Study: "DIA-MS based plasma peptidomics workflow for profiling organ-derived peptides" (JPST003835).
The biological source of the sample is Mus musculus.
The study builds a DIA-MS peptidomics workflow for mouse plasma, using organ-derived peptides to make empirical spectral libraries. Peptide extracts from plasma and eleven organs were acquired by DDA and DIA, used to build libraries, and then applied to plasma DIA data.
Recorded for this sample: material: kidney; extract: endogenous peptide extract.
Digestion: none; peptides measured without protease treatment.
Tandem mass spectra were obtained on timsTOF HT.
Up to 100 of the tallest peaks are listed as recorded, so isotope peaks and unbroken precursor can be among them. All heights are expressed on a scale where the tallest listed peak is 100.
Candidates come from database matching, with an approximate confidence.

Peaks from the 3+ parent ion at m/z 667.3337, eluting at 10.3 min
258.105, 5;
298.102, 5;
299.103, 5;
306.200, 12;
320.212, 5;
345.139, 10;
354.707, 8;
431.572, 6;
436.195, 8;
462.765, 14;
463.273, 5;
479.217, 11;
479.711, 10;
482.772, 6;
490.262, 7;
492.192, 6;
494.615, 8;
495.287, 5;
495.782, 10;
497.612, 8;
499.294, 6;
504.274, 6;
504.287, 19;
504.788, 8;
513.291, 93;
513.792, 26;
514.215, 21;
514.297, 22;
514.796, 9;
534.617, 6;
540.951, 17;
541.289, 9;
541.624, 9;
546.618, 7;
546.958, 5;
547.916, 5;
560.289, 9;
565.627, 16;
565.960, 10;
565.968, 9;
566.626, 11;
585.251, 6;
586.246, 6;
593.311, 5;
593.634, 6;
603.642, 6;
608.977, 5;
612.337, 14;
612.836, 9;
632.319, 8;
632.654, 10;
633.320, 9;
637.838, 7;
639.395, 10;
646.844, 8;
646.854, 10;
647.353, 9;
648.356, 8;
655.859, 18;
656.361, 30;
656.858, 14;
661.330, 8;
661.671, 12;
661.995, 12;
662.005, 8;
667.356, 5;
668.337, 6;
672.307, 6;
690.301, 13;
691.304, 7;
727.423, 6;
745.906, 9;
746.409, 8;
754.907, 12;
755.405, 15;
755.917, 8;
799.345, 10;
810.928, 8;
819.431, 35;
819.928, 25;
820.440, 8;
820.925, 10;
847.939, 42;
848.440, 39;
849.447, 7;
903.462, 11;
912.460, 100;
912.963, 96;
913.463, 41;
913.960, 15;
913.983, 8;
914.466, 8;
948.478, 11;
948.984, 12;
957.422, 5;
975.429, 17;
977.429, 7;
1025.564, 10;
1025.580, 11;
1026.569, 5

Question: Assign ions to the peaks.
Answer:
| m/z | ion |
|---|---|
| 492.192 | y5 |
| 690.301 | y7 |
| 975.429 | y10 |
| 639.395 | b6 |
| 462.765 | b9++ |
| 1025.580 | b10 |
| 513.291 | b10++ |
| 612.337 | b12++ |
| 655.859 | b13++ |
| 754.907 | b15++ |
| 819.431 | b16++ |
| 847.939 | b17++ |
| 912.460 | b18++ |
| 345.139 | y4-H2O |
| 957.422 | y10-H2O |
| 354.707 | b7-H2O++ |
| 504.287 | b10-H2O++ |
| 646.854 | b13-H2O++ |
| 745.906 | b15-H2O++ |
| 810.928 | b16-NH3++ |
| 903.462 | b18-H2O++ |
| 661.330 | precursor-H2O+++ |
| 661.671 | precursor-NH3+++ |
| 514.215 | PTEGE internal |
| 585.251 | PTEGEA internal |
| 504.788 | b10-H2O++ 13C |
| 513.792 | b10++ 13C |
| 514.297 | b10++ 13C2 |
| 514.796 | b10++ 13C3 |
| 612.836 | b12++ 13C |
| 647.353 | b13-H2O++ 13C |
| 662.005 | precursor-NH3+++ 13C |
| 691.304 | y7 13C |
| 746.409 | b15-H2O++ 13C |
| 755.405 | b15++ 13C |
| 819.928 | b16++ 13C |
| 848.440 | b17++ 13C |
| 912.963 | b18++ 13C |
| 913.463 | b18++ 13C2 |
| 913.960 | b18++ 13C3 |

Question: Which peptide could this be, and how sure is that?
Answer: RKPASVSPTTPTSPTEGEAS (secure, 99%)

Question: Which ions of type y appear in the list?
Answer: y5, y7 and y10.

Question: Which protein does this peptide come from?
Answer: Cytoplasmic dynein 1 light intermediate chain 1 (Dync1li1, Q8R1Q8), residues 504 to 523.

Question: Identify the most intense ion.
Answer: m/z 912.460 is labelled b18++, which refers to the first 18 residues (RKPASVSPTTPTSPTEGE), charge 2+.

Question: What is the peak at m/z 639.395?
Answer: The ion observed at m/z 639.395 is b6. It represents the first 6 residues (RKPASV), charge 1+.